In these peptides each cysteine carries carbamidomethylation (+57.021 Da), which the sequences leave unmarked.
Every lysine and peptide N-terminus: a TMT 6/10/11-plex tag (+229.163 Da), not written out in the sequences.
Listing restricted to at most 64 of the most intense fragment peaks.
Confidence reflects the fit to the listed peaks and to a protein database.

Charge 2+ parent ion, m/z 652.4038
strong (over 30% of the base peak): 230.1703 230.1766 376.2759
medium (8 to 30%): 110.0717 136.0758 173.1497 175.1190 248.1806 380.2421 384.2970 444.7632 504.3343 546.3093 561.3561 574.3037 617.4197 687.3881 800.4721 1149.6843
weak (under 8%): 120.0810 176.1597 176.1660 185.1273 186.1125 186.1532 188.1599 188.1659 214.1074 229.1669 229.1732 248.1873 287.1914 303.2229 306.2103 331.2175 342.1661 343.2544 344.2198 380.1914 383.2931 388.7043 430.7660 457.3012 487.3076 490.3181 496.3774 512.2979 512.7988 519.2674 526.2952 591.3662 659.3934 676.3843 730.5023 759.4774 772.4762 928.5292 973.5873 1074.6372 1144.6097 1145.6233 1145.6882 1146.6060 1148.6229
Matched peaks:
230.17: tag ion
376.28: y1
574.30: b3
504.33: y2
687.39: b4
800.47: b5
617.42: y3
546.31: a3
730.50: y4
928.53: b6
331.22: b1
303.22: a1
659.39: a4
772.48: a5
973.59: y6
487.31: y2-NH3
Possible identities:
- TNELLQK	98%
Theoretical neutral mass: 1302.7913 Da
Matched intensity: 42%
Source protein: Uracil-DNA glycosylase (UNG, P13051)
Location: 296-302
Organism: Homo sapiens
Neutral mass: 1302.793 Da
Stretches of unproven order: N2-E3

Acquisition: The sample is from Homo sapiens. Sample details: run type: fraction series; material: cells; fraction: 4. The digestion used trypsin. How were the spectra acquired? On Q Exactive HF, using HCD.